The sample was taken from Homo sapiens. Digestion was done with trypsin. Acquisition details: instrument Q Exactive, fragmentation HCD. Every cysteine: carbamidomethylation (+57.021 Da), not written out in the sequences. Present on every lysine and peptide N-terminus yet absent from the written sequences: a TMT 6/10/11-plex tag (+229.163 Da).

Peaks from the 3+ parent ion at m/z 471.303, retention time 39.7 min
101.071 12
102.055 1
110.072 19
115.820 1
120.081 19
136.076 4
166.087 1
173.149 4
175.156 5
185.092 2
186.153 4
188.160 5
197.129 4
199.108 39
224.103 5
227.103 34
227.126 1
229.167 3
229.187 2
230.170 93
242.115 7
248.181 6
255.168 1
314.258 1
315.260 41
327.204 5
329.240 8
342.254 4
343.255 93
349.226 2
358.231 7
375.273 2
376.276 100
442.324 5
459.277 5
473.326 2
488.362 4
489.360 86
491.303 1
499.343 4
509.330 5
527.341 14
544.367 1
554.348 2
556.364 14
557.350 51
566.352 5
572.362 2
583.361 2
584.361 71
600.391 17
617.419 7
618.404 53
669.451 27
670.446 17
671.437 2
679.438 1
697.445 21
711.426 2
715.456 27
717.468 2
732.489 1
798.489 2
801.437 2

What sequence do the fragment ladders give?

The precursor ion (m/z 471.303, charge 3+) has a neutral mass of 1410.887 Da.

From a start of water plus a proton (19.018), the y ions read from the C-terminal end:
y1 376.276: +357.258 = K(+229.16)
y2 489.360: +113.084 = L/I
y3 618.404: +129.044 = E
y4 715.456: +97.052 = P
Delta mass, final y ion to intact peptide (MH+): 696.44 = an open gap

b series | from N-terminus | start H+ (1.007):
b1 343.255: +342.248 = L/I with the terminal +229.16
b3 527.341: +184.086 = possibly P + S
b4 584.361: +57.020 = G
b5 697.445: +113.084 = L/I

Sequence with mass gaps: L[184.086]GLPELK. L stands for leucine or isoleucine, which have the same mass.

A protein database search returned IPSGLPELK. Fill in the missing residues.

184.086 = PS (calculated 184.085)
The peptide's calculated mass is 1410.885 Da.

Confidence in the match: 0.99
Peak labels:
E immonium	102.055
internal PS	185.092
internal PE-CO	199.108
internal PSG-H2O	224.103
internal PE	227.103
tag ion	230.170
internal PSG	242.115
a1	315.260
b1	343.255
y4-H2O 2+	349.226
y4 2+	358.231
y1	376.276
y2	489.360
a3	499.343
b3-H2O	509.330
b3	527.341
a4	556.364
b4-H2O	566.352
b4	584.361
y3-H2O	600.391
y3	618.404
a5	669.451
b5-H2O	679.438
b5	697.445
y4	715.456